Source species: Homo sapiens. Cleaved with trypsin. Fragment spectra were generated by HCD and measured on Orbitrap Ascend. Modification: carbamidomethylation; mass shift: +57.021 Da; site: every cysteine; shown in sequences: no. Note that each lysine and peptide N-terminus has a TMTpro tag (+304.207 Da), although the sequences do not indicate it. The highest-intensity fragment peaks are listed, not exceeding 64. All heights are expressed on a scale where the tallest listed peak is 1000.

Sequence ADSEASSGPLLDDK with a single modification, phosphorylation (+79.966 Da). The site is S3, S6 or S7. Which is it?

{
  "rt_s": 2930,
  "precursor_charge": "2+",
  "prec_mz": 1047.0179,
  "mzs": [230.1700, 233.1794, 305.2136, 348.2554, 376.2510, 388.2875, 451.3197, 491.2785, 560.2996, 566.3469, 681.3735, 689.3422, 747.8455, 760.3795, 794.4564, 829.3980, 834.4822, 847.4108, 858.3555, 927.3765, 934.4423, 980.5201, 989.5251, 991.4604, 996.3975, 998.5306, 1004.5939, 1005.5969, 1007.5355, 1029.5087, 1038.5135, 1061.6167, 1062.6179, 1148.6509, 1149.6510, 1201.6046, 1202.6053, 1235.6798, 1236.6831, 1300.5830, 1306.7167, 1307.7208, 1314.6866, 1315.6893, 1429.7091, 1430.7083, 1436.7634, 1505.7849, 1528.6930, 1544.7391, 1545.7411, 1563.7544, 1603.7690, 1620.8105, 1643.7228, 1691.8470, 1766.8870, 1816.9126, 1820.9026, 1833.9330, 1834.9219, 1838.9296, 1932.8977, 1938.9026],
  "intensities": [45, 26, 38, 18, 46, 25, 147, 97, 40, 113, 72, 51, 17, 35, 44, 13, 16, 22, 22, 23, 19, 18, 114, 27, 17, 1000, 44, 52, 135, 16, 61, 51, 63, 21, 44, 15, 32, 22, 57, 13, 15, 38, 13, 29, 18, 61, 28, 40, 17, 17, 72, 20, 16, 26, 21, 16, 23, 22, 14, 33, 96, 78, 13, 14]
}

The ions b5 at 858.3555, y9 at 1235.6798 and y10 at 1306.7167 fit S3 and not S6. A fit to b5 at 858.3555, y8 at 1148.6509 and y9 at 1235.6798 is obtained with S3 and not with S7. It is on S3, making the peptide ADS(ph)EASSGPLLDDK.

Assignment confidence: almost certain, 99%
Annotation: 451.3197 -> y1, 566.3469 -> y2, 491.2785 -> b2, 681.3735 -> y3, 1062.6179 -> y7 iso1, 1038.5135 -> p-17^2+, 1005.5969 -> y6 iso1, 1061.6167 -> y7, 689.3422 -> b4-98, 376.2510 -> b1, 794.4564 -> y4, 1004.5939 -> y6, 560.2996 -> b3-98, 305.2136 -> whole tag, 760.3795 -> b5-98, 991.4604 -> b8-98, 927.3765 -> b6-18, 1235.6798 -> y9, 847.4108 -> b6-98, 858.3555 -> b5, 1148.6509 -> y8, 934.4423 -> b7-98, 1429.7091 -> b12-98, 348.2554 -> a1, 1544.7391 -> b13-98, 1201.6046 -> b10-98, 1306.7167 -> y10, 1314.6866 -> b11-98